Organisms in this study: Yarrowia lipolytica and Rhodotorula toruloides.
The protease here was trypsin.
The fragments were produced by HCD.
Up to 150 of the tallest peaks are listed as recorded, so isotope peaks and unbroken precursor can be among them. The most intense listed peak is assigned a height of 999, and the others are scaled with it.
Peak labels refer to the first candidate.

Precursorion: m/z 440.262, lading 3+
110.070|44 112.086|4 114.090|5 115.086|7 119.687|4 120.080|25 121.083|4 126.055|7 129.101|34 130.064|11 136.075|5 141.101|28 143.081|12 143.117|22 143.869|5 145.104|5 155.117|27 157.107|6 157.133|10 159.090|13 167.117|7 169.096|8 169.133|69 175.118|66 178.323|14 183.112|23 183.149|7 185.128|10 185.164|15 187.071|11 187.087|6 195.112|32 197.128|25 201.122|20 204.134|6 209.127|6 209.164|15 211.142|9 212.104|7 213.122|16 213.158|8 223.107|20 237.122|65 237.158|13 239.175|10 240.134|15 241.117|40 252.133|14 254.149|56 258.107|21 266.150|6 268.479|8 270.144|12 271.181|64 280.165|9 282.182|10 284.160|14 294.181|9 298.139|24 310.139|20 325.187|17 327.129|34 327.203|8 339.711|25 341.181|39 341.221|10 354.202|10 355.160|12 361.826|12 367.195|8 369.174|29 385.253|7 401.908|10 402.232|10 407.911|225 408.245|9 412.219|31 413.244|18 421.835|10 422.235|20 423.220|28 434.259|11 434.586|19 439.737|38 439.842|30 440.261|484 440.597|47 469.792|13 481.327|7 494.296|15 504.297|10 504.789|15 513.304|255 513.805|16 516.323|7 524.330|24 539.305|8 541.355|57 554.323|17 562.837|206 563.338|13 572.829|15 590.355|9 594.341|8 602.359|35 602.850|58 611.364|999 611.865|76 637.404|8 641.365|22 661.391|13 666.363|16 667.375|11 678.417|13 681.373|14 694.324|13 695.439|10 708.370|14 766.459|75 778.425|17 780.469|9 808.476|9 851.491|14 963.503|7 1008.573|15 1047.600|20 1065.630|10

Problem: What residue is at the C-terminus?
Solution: It is arginine (R).

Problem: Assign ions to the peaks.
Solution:
- 175.118: y1
- 541.355: y4
- 271.181: y4^2
- 678.417: y5
- 339.711: y5^2
- 413.244: y6^2
- 469.792: y7^2
- 513.304: y8^2
- 562.837: y9^2
- 611.364: y10^2
- 407.911: y10^3
- 195.112: b2
- 294.181: b3
- 494.296: b5
- 641.365: b6
- 778.425: b7
- 572.829: b10^2
- 157.107: y1-H2O
- 524.330: y4-NH3
- 661.391: y5-NH3
- 1008.573: y8-NH3
- 504.297: y8-H2O^2
- 504.789: y8-NH3^2
- 554.323: y9-NH3^2
- 602.359: y10-H2O^2
- 602.850: y10-NH3^2
- 167.117: a2
- 434.259: prec-H2O^3
- 434.586: prec-NH3^3
- 440.261: prec^3
- 169.133: internal-PV-CO
- 183.112: internal-SL-H2O
- 183.149: internal-PL-CO
- 197.128: internal-PV
- 201.122: internal-SL
- 211.142: internal-PL
- 266.150: internal-PVS-H2O
- 284.160: internal-PVS
- 681.373: internal-PVSLFH
- 110.070: immonium H
- 112.086: immonium R-NH3
- 120.080: immonium F
- 121.083: immonium F iso1
- 408.245: y10^3 iso1
- 440.597: prec^3 iso1
- 513.805: y8^2 iso1
- 563.338: y9^2 iso1
- 611.865: y10^2 iso1

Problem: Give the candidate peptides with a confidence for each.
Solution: PPVSLFHPLRR
Confidence: almost certain, 99%
Runners-up: none close